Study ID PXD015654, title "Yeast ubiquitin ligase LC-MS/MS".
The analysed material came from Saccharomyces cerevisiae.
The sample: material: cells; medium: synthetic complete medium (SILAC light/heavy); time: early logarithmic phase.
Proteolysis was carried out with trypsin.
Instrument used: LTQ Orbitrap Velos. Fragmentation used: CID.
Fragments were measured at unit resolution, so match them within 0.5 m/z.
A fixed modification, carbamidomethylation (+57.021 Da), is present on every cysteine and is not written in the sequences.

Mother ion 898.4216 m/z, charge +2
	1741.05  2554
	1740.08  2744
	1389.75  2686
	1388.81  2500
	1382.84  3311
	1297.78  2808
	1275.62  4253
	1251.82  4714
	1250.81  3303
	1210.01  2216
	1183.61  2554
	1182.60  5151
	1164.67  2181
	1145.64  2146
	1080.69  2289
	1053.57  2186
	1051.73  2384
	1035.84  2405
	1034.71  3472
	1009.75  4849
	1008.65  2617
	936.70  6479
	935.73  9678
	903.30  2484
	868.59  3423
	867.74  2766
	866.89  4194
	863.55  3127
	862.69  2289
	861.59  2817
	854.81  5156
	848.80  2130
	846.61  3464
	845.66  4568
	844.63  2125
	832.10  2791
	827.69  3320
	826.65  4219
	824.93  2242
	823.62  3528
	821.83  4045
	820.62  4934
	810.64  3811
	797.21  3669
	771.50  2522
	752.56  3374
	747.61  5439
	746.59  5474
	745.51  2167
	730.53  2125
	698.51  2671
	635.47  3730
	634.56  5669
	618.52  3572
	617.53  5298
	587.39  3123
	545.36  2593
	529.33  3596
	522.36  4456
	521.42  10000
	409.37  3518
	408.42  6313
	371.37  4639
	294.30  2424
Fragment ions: y2 (294.30); y3 (408.42); y4 (521.42); y4 13C (522.36); a6 (587.39); y5 (634.56); y6 (820.62); b8 (861.59); y7 (935.73); y7 13C (936.70); y8 (1034.71); y8 13C (1035.84); b10-17 (1145.64); y9-17 (1164.67); b11 (1275.62); b12 (1388.81); b12 13C (1389.75)
Best hit: AANDQDM(+15.99)VDWIINFK (prob. 0.99)
Elemental formula: C79H118N20O26S
Mass error: +2.2 ppm
Cleavages seen: 7 of 14
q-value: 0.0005
Protein match: Pleckstrin homology domain protein OPY1 (OPY1, P38271)
Protein positions: 300-314
Taxon: Saccharomyces cerevisiae
Order not shown by the fragments: A1-M7, F14-K15